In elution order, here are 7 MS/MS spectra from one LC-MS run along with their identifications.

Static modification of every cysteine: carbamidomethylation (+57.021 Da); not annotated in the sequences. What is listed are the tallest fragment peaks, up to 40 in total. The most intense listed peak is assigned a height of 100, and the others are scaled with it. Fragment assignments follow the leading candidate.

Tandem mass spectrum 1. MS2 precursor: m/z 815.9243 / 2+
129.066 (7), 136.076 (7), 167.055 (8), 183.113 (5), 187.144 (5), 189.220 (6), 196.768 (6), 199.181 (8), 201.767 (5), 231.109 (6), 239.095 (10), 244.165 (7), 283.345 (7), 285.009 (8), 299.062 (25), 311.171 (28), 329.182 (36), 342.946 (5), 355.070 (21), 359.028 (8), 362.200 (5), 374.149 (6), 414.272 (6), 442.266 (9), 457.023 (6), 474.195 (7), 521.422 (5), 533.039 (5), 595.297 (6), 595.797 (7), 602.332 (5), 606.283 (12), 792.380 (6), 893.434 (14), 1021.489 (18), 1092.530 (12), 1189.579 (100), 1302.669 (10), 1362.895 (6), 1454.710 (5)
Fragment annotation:
  129.07 int AG
  183.11 b2-H2O
  311.17 b3-H2O
  329.18 b3
  414.27 a4
  442.27 b4
  595.30 y13^2
  595.80 y13^2 M+1
  606.28 y6
  792.38 y8
  893.43 y9
  1021.49 y11
  1092.53 y12
  1189.58 y13
  1302.67 y14
First choice: LSQLPAGATSVGAESSR
Confidence in the match: highly likely, 90%
Chemical formula: C67H115N21O26; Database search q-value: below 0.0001; Species: Dicentrarchus labrax

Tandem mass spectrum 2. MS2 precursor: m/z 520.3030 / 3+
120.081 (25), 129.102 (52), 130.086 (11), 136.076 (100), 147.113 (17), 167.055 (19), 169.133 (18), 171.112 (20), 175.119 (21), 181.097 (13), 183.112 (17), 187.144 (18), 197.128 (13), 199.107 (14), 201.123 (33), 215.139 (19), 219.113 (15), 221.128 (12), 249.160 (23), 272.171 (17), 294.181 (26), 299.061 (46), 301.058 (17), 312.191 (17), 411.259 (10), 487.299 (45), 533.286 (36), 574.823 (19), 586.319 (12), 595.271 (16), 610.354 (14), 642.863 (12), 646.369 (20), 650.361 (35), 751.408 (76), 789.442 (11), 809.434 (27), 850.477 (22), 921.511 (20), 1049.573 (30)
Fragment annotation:
  136.08 immonium Y
  169.13 a2
  171.11 int AV
  175.12 y1
  181.10 int PT-H2O
  183.11 int VT-H2O
  187.14 int TL-CO
  197.13 b2
  199.11 int PT
  201.12 int VT
  215.14 int TL
  272.17 y2
  294.18 int PTL-H2O
  312.19 int PTL
  411.26 b4
  487.30 y4
  574.82 y11^2
  650.36 y5
  751.41 y6
  850.48 y7
  921.51 y8
  1049.57 y10
First choice: VPTLVGAAVTYSKPR
Confidence in the match: almost certain, 99%
Chemical formula: C71H119N19O20; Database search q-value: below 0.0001; Species: Dicentrarchus labrax

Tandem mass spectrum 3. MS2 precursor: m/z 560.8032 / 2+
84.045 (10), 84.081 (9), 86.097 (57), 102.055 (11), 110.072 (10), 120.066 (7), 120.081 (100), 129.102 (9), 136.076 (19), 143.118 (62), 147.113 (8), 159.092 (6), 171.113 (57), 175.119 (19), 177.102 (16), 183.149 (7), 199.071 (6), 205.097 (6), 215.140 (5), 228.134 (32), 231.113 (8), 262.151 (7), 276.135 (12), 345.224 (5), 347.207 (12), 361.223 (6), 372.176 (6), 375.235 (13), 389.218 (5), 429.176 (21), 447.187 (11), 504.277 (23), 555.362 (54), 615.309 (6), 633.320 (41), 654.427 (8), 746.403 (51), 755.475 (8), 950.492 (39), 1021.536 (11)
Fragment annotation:
  84.05 immonium E-H2O
  86.10 immonium L/I
  102.06 immonium E
  120.08 immonium F
  143.12 a2
  171.11 b2
  175.12 y1
  177.10 int GF-CO
  205.10 int GF
  228.13 b3
  262.15 y2
  276.14 int AGF
  372.18 int LEE
  375.24 y3
  389.22 int AGFL
  504.28 y4
  615.31 y5-H2O
  633.32 y5
  746.40 y6
  950.49 y8
  1021.54 y9
First choice: VAGFLEELSR
Confidence in the match: almost certain, 99%
Chemical formula: C50H81N13O16; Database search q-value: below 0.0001; Species: Dicentrarchus labrax

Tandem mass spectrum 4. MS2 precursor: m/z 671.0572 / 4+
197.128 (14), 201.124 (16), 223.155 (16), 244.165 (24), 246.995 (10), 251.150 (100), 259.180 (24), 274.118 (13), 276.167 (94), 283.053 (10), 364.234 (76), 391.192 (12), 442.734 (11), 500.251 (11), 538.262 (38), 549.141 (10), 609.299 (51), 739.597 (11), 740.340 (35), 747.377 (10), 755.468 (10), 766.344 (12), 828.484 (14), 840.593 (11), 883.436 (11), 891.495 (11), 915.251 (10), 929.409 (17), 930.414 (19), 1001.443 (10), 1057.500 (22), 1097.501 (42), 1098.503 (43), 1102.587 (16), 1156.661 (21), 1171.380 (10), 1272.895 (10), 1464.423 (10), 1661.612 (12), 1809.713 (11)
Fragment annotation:
  201.12 int SL
  223.16 a2
  251.15 b2
  276.17 y2
  364.23 b3
  391.19 y3
  538.26 y4
  609.30 y5
  740.34 y6
First choice: LHIPWGDQDNQQHGDSLMAFDTR
Confidence in the match: highly likely, 90%
Chemical formula: C115H169N35O38S; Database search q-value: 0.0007

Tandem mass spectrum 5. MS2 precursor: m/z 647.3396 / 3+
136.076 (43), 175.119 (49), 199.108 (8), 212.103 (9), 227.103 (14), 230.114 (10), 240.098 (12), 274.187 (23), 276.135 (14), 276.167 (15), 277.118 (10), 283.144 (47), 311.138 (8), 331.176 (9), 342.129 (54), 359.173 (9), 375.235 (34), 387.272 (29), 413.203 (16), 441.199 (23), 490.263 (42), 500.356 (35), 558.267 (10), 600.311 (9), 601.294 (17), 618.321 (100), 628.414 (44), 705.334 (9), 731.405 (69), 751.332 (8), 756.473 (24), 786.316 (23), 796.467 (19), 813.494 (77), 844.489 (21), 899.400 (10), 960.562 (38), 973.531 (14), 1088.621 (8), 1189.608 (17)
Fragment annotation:
  175.12 y1
  212.10 b3-H2O
  230.11 b3
  274.19 y2
  359.17 b4-H2O
  387.27 y3
  500.36 y4
  558.27 b6-H2O
  628.41 y5
  705.33 b7-H2O
  756.47 y6
  796.47 y7-NH3
  813.49 y7
  960.56 y8
  1088.62 y9
First choice: AGTFQAFEQFGQQLLVR
Confidence in the match: almost certain, 99%
Chemical formula: C89H134N24O25; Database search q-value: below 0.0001; Species: Dicentrarchus labrax

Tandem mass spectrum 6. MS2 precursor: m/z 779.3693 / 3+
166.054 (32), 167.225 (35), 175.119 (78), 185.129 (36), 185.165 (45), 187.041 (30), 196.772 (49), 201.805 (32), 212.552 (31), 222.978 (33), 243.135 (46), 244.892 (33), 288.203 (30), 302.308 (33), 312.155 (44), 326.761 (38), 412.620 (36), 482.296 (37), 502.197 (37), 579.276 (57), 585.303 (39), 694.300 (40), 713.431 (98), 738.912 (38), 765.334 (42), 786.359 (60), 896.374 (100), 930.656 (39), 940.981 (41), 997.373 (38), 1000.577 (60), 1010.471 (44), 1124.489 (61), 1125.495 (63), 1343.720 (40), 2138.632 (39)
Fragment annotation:
  175.12 y1
  579.28 y4
  694.30 y5
  765.33 y6
  786.36 b7
  896.37 y7
  1010.47 b9-H2O
  1124.49 y9
  1125.50 y9 M+1
First choice: QEDVSVQLEALDIMADMLCR
Confidence in the match: highly likely, 90%
Chemical formula: C96H162N26O35S3; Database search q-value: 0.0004; Species: Dicentrarchus labrax

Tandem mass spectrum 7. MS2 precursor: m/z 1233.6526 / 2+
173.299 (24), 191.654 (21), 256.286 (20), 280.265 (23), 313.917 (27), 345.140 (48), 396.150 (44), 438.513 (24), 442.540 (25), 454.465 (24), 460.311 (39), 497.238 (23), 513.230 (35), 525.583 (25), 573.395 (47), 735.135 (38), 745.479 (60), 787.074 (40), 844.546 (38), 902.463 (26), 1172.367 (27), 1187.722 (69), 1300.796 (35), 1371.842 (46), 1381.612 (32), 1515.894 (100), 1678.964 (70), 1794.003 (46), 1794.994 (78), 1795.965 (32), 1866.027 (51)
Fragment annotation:
  345.14 int DASA
  460.31 y4
  513.23 b6-H2O
  573.40 y5
  745.48 y7
  844.55 y8
  1187.72 y11
  1300.80 y12
  1371.84 y13
  1515.89 y15
  1678.96 y16
First choice: AVSDASAADYGSAIETLVTAISLIK
Confidence in the match: highly likely, 90%
Chemical formula: C108H180N26O39; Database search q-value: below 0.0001; Species: Dicentrarchus labrax

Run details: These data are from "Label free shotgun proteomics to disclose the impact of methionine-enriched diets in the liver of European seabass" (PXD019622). The sample is from Dicentrarchus labrax. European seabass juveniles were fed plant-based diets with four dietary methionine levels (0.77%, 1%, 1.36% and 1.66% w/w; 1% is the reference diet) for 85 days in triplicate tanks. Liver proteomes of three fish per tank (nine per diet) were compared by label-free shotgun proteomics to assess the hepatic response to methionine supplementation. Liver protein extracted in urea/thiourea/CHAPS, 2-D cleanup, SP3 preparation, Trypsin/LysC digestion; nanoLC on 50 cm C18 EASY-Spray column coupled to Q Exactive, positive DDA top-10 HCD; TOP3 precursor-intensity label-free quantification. The sample: material: liver; time: 85 days of feeding. Cleaved with trypsin. The experiment used Q Exactive as its mass spectrometer.